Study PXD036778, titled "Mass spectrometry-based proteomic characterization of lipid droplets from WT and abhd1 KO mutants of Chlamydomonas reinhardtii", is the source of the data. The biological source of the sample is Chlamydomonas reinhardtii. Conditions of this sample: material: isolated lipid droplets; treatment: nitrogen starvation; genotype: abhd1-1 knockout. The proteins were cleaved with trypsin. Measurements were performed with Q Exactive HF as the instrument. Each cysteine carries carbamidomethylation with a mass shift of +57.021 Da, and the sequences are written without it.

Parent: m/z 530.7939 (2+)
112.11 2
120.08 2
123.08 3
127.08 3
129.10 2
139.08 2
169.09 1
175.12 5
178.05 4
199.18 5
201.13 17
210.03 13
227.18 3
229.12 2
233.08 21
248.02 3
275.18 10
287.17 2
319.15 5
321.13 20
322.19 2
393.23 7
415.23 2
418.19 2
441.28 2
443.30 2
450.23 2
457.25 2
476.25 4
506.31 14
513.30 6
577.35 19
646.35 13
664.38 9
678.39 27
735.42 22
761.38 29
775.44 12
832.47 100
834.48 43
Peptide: DIGPTALAFR - almost certain
Monoisotopic mass: 1059.5713 Da
Intensity explained: 47%
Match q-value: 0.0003
Protein match: Uncharacterized protein (CHLRE_09g392430v5, A0A2K3DEA0)
Protein positions: 266-275
Protein's organism: Chlamydomonas reinhardtii
Fragment annotation: 120.08: immonium F, 175.12: y1, 201.13: a2, 229.12: b2, 322.19: y2, 393.23: y3, 506.31: y4, 577.35: y5, 678.39: y6, 775.44: y7, 832.47: y8